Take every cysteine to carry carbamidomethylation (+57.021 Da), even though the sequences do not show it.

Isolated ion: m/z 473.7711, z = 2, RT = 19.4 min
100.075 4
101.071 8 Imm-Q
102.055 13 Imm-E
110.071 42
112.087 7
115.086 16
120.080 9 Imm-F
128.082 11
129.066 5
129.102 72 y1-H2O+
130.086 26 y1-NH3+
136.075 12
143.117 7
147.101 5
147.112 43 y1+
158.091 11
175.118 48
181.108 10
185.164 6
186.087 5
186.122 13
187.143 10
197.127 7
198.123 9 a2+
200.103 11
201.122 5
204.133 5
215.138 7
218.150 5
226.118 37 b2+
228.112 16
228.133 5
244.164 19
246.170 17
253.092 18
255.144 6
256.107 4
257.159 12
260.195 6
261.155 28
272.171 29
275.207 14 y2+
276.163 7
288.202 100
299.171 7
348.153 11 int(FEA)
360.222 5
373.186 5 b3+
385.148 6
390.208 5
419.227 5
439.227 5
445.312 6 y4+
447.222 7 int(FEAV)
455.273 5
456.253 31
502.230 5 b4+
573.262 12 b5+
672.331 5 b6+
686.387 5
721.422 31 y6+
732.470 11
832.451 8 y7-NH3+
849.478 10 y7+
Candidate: PQFEAVKK, high, 99%
PTMs: none; Calculated monoisotopic mass: 945.5284 Da; Explained intensity: 35%; From protein: Alpha-1,4 glucan phosphorylase (AXG93_4145s1050, A0A176WM91); Location: 848-855; Organism: Marchantia polymorpha; Residues whose order the peaks leave open: none

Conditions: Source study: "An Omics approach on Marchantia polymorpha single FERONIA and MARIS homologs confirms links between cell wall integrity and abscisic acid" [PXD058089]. This sample is of Marchantia polymorpha origin. The sample: run type: fraction series; material: thallus with rhizoids; pooled conditions: Tak-1, Tak-2, Mpfer-1, Mpmri-1; extract: strong cation exchange fractionation; fraction: SCX fraction 7. Proteolytic enzyme: trypsin. Instrument: Q Exactive Plus, HCD.